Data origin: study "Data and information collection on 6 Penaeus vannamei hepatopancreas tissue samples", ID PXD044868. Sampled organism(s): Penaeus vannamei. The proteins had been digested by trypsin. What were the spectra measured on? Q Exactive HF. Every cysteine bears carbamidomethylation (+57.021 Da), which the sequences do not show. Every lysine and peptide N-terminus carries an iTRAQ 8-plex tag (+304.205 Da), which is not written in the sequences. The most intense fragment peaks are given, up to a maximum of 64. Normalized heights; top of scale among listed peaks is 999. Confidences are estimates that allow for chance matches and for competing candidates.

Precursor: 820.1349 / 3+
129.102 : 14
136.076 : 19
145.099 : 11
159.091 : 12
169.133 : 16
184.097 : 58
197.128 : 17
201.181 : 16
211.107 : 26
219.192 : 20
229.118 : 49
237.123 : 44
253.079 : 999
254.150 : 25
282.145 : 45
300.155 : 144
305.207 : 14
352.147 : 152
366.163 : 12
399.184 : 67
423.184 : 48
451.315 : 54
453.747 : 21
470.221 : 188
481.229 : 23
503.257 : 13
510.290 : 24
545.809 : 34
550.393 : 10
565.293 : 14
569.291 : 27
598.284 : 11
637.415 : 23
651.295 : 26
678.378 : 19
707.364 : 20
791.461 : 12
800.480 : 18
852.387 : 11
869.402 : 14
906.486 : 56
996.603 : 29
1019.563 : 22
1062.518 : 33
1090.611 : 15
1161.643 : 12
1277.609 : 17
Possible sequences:
1. MEIIDLAAAETPVYSVK, probability 90%
Chemical formula: C97[13C]14H184N24[15N]2O33S
Theoretical neutral mass: 2457.3650 Da
Mass error: +7.3 ppm
Matched intensity: 11%
Organism: Penaeus vannamei
Measured neutral mass: 2457.383 Da
Peak identities: 906.486 [b(5)+] | 451.315 [y(1)+] | 996.603 [y(6)+] | 637.415 [y(3)+] | 1019.563 [b(6)+] | 678.378 [b(3)+] | 136.076 [imm Y] | 800.480 [y(4)+] | 1090.611 [b(7)+] | 565.293 [b(2)+] | 1161.643 [b(8)+] | 791.461 [b(4)+]